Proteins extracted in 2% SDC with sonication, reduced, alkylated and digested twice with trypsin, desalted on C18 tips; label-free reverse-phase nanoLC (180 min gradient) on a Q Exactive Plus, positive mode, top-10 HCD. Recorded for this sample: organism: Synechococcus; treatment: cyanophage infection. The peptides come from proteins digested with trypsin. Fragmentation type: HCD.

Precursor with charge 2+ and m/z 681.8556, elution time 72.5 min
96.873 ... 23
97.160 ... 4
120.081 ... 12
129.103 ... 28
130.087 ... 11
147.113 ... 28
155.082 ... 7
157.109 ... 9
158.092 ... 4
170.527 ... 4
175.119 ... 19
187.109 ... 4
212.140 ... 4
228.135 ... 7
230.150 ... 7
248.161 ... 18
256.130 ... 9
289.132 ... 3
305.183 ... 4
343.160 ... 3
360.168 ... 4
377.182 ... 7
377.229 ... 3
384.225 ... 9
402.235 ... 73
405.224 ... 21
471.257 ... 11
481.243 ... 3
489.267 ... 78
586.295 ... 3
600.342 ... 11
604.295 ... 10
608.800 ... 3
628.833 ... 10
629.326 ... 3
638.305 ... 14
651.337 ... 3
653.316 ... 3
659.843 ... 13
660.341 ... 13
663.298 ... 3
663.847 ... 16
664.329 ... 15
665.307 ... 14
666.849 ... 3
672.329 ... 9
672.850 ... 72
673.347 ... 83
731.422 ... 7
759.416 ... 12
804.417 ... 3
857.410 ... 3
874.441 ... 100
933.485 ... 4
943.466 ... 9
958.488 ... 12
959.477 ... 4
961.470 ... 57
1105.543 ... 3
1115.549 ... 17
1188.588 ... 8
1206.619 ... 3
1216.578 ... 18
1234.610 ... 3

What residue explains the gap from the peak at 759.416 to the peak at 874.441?
The observed gap, 115.025, agrees with the residue mass of aspartate (D), 115.027.

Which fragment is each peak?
{"147.113": "y1 +K", "248.161": "y2 +T", "305.183": "y3 +G", "402.235": "y4 +P", "489.267": "y5 +S", "604.295": "y6 +D", "804.417": "y8 +TV", "958.488": "y10 +PG", "1105.543": "y11 +F", "405.224": "b3 +RTF", "660.341": "b6 +PGT", "759.416": "b7 +V", "874.441": "b8 +D", "961.470": "b9 +S", "481.243": "b9^2+", "1115.549": "b11 +PG", "608.800": "b12^2+ +T", "129.103": "y1-H2O", "130.087": "y1-NH3", "230.150": "y2-H2O", "384.225": "y4-H2O", "471.257": "y5-H2O", "1188.588": "y12-H2O", "857.410": "b8-NH3", "943.466": "b9-H2O", "377.229": "a3", "731.422": "a7", "933.485": "a9", "672.850": "parent-H2O^2+", "673.347": "parent-NH3^2+", "155.082": "int(PG)", "256.130": "int(PGT)", "343.160": "int(SPGT)", "120.081": "imm. F"}

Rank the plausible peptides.
RTFPGTVDSPGTK
Assignment confidence: high

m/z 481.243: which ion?
The ion b9^2+ gives the peak at m/z 481.243; it corresponds to the first 9 residues (RTFPGTVDS), charge 2+.

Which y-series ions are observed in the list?
y1, y2, y3, y4, y5, y6, y8, y10 and y11.

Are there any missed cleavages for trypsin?
1; cleavage was missed after R1.